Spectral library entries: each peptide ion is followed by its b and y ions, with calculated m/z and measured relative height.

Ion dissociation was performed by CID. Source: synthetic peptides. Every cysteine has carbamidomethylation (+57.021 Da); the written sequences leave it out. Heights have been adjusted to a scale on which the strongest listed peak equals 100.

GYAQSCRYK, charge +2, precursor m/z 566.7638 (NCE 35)
221.092	18.0 "b2"
292.129	18.0 "b3"
310.176	8.0 "y2"
357.174	2.0 "y5²⁺"
412.179	27.0 "b7²⁺"
420.188	8.0 "b4"
421.203	19.0 "y6²⁺"
456.721	100.0 "y7²⁺"
466.277	13.0 "y3"
493.711	8.0 "b8²⁺"
507.220	16.0 "b5"
538.253	40.0 "y8²⁺"
626.308	27.0 "y4"
667.250	10.0 "b6"
713.340	70.0 "y5"
823.352	19.0 "b7"
841.398	24.0 "y6"
912.436	24.0 "y7"
986.415	20.0 "b8"

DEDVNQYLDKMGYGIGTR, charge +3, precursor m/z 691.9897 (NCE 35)
245.077	10.0 "b2"
276.167	3.0 "y2"
333.188	21.0 "y3"
333.682	5.0 "y6²⁺"
360.104	17.0 "b3"
362.193	2.0 "y7²⁺"
427.713	1.0 "y8²⁺"
446.272	12.0 "y4"
459.172	9.0 "b4"
491.761	5.0 "y9²⁺"
503.294	51.0 "y5"
549.274	15.0 "y10²⁺"
573.215	3.0 "b5"
605.816	14.0 "y11²⁺"
610.775	16.0 "b10²⁺"
666.357	24.0 "y6"
676.295	17.0 "b11²⁺"
701.274	5.0 "b6"
704.806	8.0 "b12²⁺"
723.378	54.0 "y7"
751.377	8.0 "y13²⁺"
786.338	31.0 "b13²⁺"
808.398	73.0 "y14²⁺"
814.849	13.0 "b14²⁺"
854.419	7.0 "y8"
857.933	16.0 "y15²⁺"
864.337	6.0 "b7"
871.391	23.0 "b15²⁺"
899.901	7.0 "b16²⁺"
915.446	100.0 "y16²⁺"
950.425	3.0 "b17²⁺"
977.421	6.0 "b8"
982.514	1.0 "y9"
1092.448	6.0 "b9"
1220.543	4.0 "b10"
1408.605	2.0 "b12"

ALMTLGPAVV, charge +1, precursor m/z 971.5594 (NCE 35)
385.245	38.0 "y4"
442.266	36.7 "y5"
530.301	5.1 "b5"
555.350	20.3 "y6"
587.322	10.1 "b6"
656.398	17.7 "y7"
684.375	3.8 "b7"
755.412	29.1 "b8"
787.438	8.9 "y8"
854.480	100.0 "b9"

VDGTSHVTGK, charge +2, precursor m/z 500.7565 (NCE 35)
204.134	13.0 "y2"
215.103	7.0 "b2"
272.124	2.0 "b3"
305.182	14.0 "y3"
314.674	1.0 "y6²⁺"
365.198	2.0 "y7²⁺"
373.172	2.0 "b4"
393.709	100.0 "y8²⁺"
399.193	4.0 "b8²⁺"
404.250	7.0 "y4"
427.704	2.0 "b9²⁺"
451.222	40.0 "y9²⁺"
460.204	2.0 "b5"
541.309	7.0 "y5"
597.263	5.0 "b6"
628.341	17.0 "y6"
696.331	9.0 "b7"
729.389	5.0 "y7"
786.410	27.0 "y8"
797.379	17.0 "b8"
854.400	4.0 "b9"
901.437	9.0 "y9"

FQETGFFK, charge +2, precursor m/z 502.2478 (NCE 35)
276.134	37.0 "b2"
294.181	4.0 "y2"
405.177	7.0 "b3"
441.250	1.0 "y3"
599.319	17.0 "y5"
710.314	6.0 "b6"
728.361	100.0 "y6"
856.420	4.0 "y7"
857.383	4.0 "b7"

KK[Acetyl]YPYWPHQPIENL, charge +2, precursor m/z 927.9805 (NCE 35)
299.208	15.0 "b2"
375.187	4.0 "y3"
462.271	37.0 "b3"
488.271	1.0 "y4"
559.324	3.0 "b4"
567.291	3.0 "y9²⁺"
571.793	3.0 "b8²⁺"
585.324	42.0 "y5"
635.822	8.0 "b9²⁺"
684.348	2.0 "b10²⁺"
697.349	6.0 "y11²⁺"
713.383	14.0 "y6"
722.387	13.0 "b5"
740.890	17.0 "b11²⁺"
778.880	3.0 "y12²⁺"
805.412	46.0 "b12²⁺"
850.442	9.0 "y7"
862.433	46.0 "b13²⁺"
863.933	14.0 "y13²⁺"
908.466	100.0 "b6"
947.495	97.0 "y8"
1005.519	3.0 "b7"
1133.574	22.0 "y9"
1142.578	27.0 "b8"
1270.637	87.0 "b9"
1296.637	3.0 "y10"
1393.690	90.0 "y11"
1480.774	10.0 "b11"
1556.753	42.0 "y12"
1609.816	3.0 "b12"
1726.859	2.0 "y13"

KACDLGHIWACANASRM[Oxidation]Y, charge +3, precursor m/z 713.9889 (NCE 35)
329.117	10.9 "y2"
360.170	2.2 "b3"
391.684	60.9 "b7²⁺"
448.226	34.8 "b8²⁺"
475.197	19.6 "b4"
485.218	10.9 "y3"
494.702	6.5 "y8²⁺"
530.221	4.3 "y9²⁺"
541.266	50.0 "b9²⁺"
572.250	34.8 "y4"
576.785	100.0 "b10²⁺"
588.281	6.5 "b5"
623.261	58.7 "y10²⁺"
643.287	34.8 "y5"
645.302	13.0 "b6"
656.800	26.1 "b11²⁺"
679.803	13.0 "y11²⁺"
748.332	4.3 "y12²⁺"
749.340	23.9 "b13²⁺"
757.330	47.8 "y6"
776.843	10.9 "y13²⁺"
782.361	50.0 "b7"
784.858	26.1 "b14²⁺"
828.367	50.0 "y7"
833.385	23.9 "y14²⁺"
890.898	4.3 "y15²⁺"
895.445	39.1 "b8"
906.425	47.8 "b16²⁺"
970.914	15.2 "y16²⁺"
979.943	8.7 "b17²⁺"
988.398	54.3 "y8"
1006.432	56.5 "y17²⁺"
1059.435	45.7 "y9"
1081.525	6.5 "b9"
1152.562	6.5 "b10"
1245.514	34.8 "y10"
1358.598	2.2 "y11"

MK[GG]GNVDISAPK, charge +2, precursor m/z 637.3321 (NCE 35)
244.166	16.0 "y2"
315.203	5.0 "y3"
374.186	25.0 "b2"
402.235	10.0 "y4"
431.207	4.0 "b3"
515.319	22.0 "y5"
545.250	3.0 "b4"
564.279	1.0 "b10²⁺"
571.812	31.0 "y10²⁺"
630.346	13.0 "y6"
644.318	2.0 "b5"
729.414	7.0 "y7"
759.345	13.0 "b6"
843.457	8.0 "y8"
872.429	9.0 "b7"
900.479	100.0 "y9"
959.461	5.0 "b8"
1030.499	20.0 "b9"
1127.551	1.0 "b10"
1142.616	1.0 "y10"

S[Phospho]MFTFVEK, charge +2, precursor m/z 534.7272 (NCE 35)
261.650	9.0 "y4²⁺"
276.155	19.0 "y2"
299.046	22.0 "b2"
312.174	4.0 "y5²⁺"
375.224	27.0 "y3"
385.708	26.0 "y6²⁺"
446.115	66.0 "b3"
451.228	13.0 "y7²⁺"
522.292	100.0 "y4"
547.162	16.0 "b4"
623.340	96.0 "y5"
694.231	19.0 "b5"
770.408	80.0 "y6"
793.299	15.0 "b6"
901.449	4.0 "y7"
922.342	24.0 "b7"

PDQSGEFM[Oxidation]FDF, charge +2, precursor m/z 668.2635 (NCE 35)
281.113	8.9 "y2"
341.146	8.9 "b3"
428.178	20.0 "b4"
485.199	13.3 "b5"
575.217	22.2 "y4"
614.242	100.0 "b6"
722.285	88.9 "y5"
761.310	24.4 "b7"
851.328	8.9 "y6"
908.345	37.8 "b8"
995.382	6.7 "y8"
1055.414	15.6 "b9"
1170.441	28.9 "b10"

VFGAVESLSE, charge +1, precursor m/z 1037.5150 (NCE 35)
375.203	3.0 "b4"
474.271	8.0 "b5"
564.251	9.0 "y5"
603.314	15.0 "b6"
663.320	7.0 "y6"
690.346	10.0 "b7"
734.357	2.0 "y7"
791.378	12.0 "y8"
803.430	100.0 "b8"
890.462	19.0 "b9"
938.447	8.0 "y9"